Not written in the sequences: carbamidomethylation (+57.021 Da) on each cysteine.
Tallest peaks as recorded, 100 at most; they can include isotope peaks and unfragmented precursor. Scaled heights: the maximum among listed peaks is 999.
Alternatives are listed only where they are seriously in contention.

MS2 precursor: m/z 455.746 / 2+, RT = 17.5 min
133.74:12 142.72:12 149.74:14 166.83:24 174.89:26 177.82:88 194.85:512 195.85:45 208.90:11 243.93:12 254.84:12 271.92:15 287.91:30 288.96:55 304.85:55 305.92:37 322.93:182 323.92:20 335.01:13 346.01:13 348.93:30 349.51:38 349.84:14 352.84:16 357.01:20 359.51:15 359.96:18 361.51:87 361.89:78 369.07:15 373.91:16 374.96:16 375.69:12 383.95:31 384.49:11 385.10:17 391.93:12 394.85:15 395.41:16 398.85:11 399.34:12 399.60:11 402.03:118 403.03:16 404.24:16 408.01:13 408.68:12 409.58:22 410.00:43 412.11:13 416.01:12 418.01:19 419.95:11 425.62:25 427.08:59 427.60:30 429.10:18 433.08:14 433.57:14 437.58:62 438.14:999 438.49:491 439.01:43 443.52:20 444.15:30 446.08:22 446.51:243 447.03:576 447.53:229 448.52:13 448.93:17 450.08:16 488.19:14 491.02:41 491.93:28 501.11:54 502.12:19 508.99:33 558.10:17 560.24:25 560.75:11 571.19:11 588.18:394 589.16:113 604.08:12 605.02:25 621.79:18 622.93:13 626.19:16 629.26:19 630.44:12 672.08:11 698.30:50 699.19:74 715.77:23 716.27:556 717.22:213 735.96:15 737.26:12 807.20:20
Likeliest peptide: GHQSVLNR (almost certain, 99%)
Modifications: none
Explained intensity: 48%
Bonds covered: 7 of 7
What each peak is: 166.83 -> a2 | 174.89 -> y1 | 194.85 -> b2 | 288.96 -> y2 | 322.93 -> b3 | 383.95 -> y3-H2O | 402.03 -> y3 | 403.03 -> y3 iso1 | 410.00 -> b4 | 427.08 -> y7(2+) | 447.03 -> precursor-H2O(2+) | 491.02 -> b5-H2O | 501.11 -> y4 | 502.12 -> y4 iso1 | 508.99 -> b5 | 588.18 -> y5 | 589.16 -> y5 iso1 | 605.02 -> b6-NH3 | 698.30 -> y6-H2O | 699.19 -> y6-NH3 | 716.27 -> y6 | 717.22 -> y6 iso1

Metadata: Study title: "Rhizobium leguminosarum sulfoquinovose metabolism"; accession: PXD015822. In terms of species, the sample is from Rhizobium cf. leguminosarum. The sample: material: whole cell lysate; treatment: sulfoquinovose. Digestion was done with trypsin. The measurements used LTQ Orbitrap Elite as the mass spectrometer and CID for fragmentation. Fragment masses are of low resolution, good to about 0.5 m/z.